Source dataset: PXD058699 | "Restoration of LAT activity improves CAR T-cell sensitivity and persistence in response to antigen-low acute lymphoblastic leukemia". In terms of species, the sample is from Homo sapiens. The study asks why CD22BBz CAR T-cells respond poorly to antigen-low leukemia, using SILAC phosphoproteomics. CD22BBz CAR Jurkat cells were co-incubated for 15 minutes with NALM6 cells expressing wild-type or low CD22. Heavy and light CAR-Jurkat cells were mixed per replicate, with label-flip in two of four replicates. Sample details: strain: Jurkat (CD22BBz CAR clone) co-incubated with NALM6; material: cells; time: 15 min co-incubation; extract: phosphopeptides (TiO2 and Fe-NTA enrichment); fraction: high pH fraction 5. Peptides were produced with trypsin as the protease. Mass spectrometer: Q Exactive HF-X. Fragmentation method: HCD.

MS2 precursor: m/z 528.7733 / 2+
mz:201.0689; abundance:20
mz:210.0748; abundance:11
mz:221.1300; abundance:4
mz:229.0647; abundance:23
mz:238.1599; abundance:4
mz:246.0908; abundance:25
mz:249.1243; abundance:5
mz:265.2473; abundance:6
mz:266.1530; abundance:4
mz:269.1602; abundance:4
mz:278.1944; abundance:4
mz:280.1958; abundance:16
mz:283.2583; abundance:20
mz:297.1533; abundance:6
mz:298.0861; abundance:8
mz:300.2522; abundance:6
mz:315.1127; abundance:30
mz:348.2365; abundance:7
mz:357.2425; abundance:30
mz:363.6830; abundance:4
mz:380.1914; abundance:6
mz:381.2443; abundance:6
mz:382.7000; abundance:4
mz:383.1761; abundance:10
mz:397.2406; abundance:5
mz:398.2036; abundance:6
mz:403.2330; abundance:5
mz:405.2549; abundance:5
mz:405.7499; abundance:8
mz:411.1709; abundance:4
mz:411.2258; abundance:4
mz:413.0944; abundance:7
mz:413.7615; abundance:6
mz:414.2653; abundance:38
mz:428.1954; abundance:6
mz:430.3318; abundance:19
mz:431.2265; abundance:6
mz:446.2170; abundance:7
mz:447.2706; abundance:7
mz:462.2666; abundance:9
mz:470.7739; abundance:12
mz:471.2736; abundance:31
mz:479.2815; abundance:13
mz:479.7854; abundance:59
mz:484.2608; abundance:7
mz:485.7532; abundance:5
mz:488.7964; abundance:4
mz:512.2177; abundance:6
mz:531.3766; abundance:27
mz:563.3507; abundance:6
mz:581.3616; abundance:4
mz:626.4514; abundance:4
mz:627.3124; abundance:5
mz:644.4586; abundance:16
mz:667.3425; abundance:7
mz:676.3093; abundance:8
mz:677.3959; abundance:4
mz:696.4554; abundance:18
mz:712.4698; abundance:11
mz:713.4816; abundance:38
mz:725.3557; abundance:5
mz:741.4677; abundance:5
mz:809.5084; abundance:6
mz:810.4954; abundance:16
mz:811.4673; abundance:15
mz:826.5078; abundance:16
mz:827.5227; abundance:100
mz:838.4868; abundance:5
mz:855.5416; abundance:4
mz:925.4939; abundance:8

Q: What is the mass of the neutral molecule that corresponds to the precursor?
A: 1055.532 Da, from (m/z − 1.00728) × 2.

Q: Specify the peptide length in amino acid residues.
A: It contains 8 residues.

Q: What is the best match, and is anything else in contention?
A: MNS(+79.97)LTFK(+4.03)K(+4.03) (prob. 99%)

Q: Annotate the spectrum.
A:
ion	m/z
y2 +K(+4.03)K(+4.03)	283.26
y3 +F	430.33
y4 +T	531.38
y5 +L	644.46
y6 +S(+79.97)	811.47
y7 +N	925.49
b2 +MN	246.09
b3 +S(+79.97)	413.09
y2-18	265.25
y5-18	626.45
y6-98	713.48
y6-98^2	357.24
y7-98	827.52
y7-98^2	414.27
b2-17	229.06
b3-98	315.11
b4-98	428.20
b6-98	676.31
precursor-98^2	479.79
internal TF-28	221.13
internal TF	249.12
internal FK(+4.03)	280.20
internal TFK(+4.03)	381.24

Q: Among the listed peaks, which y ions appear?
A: y2, y3, y4, y5, y6 and y7.

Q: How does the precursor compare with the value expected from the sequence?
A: A theoretical m/z of 528.7736 puts the error at -0.6 ppm.

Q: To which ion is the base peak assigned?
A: mz=827.5227; ion=y7-98; description=the last 7 residues (NSLTFKK), charge 1+ after loss of phosphoric acid

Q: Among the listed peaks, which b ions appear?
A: b2 and b3.